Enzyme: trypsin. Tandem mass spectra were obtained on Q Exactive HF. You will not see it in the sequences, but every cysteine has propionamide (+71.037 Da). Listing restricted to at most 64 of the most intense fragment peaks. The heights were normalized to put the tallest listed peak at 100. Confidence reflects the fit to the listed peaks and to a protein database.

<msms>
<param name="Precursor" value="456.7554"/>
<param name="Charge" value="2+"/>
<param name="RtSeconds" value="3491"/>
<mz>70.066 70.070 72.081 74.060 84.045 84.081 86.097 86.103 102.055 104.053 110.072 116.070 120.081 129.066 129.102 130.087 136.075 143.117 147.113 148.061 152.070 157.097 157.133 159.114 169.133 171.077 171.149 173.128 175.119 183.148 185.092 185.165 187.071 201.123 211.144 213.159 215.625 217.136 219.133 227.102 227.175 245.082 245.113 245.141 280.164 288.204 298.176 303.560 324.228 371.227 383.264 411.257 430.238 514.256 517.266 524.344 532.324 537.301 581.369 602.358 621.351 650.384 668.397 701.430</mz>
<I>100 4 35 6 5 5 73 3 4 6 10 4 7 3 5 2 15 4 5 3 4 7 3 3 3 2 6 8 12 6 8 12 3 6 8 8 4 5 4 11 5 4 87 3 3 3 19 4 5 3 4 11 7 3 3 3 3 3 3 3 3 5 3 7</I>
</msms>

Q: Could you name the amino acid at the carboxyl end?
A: Glutamate, written E.

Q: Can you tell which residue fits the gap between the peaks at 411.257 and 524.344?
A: The step is 113.087; leucine or isoleucine (L/I) has residue mass 113.084 and matches it.

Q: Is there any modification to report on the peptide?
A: No modification to report.

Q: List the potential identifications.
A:
1) SPIILGSPE	0.99

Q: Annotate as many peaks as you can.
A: 70.066 imm(P) | 84.045 imm(E-H2O) | 86.097 imm(L/I) | 102.055 imm(E) | 148.061 y1 | 157.097 a2 | 183.148 internal PI-CO | 185.092 b2 | 211.144 internal PI | 227.102 y2-H2O | 227.175 internal II | 245.113 y2 | 280.164 b3-H2O | 298.176 b3 | 324.228 internal PII | 371.227 internal ILGS | 383.264 a4 | 411.257 b4 | 524.344 b5 | 581.369 b6 | 650.384 b7-H2O | 668.397 b7